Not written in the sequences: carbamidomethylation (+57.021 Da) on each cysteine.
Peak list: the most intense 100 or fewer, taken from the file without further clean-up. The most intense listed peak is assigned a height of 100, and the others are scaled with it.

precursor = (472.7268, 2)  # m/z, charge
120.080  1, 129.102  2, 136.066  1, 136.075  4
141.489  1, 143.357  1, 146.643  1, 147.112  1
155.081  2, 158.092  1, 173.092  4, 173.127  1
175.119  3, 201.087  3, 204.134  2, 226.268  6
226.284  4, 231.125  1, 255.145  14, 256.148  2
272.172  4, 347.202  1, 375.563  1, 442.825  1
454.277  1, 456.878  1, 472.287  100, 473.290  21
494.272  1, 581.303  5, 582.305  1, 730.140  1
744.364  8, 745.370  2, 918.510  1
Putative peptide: AEYSFTAR
How sure: 99%
Competing matches: none in contention
Modifications: none | Chemical formula: C42H61N11O14 | Mass error: -1.0 ppm | Backbone bonds with an ion: 5 of 7 | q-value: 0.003 | Protein match: asparagine--tRNA ligase (CHLRE_03g193800v5, A0A2K3DYJ4) | Location: 265-272 | Taxon: Chlamydomonas reinhardtii | Neutral mass: 943.439 Da
Explained peaks:
* 175.119 = y1
* 347.202 = y3
* 494.272 = y4
* 581.303 = y5
* 744.364 = y6
* 201.087 = b2
* 158.092 = y1-NH3
* 173.092 = a2
* 120.080 = immonium F
* 136.075 = immonium Y
* 582.305 = y5 13C
* 745.370 = y6 13C

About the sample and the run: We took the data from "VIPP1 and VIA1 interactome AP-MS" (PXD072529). The study covers Synechocystis sp. PCC 6803 and Chlamydomonas reinhardtii. Digitonin lysis, anti-VIPP1 (Protein A Dynabeads) or anti-FLAG M2 immunoprecipitation, SDS-PAGE, in-gel reduction, alkylation and trypsin digestion; nano-LC C18 with Orbitrap Exploris 480 FAIMS DDA or Orbitrap Astral DIA. Experimental condition: extract: co-immunoprecipitation eluate, in-gel trypsin digest. Digestion of the proteins employed trypsin. These are HCD spectra.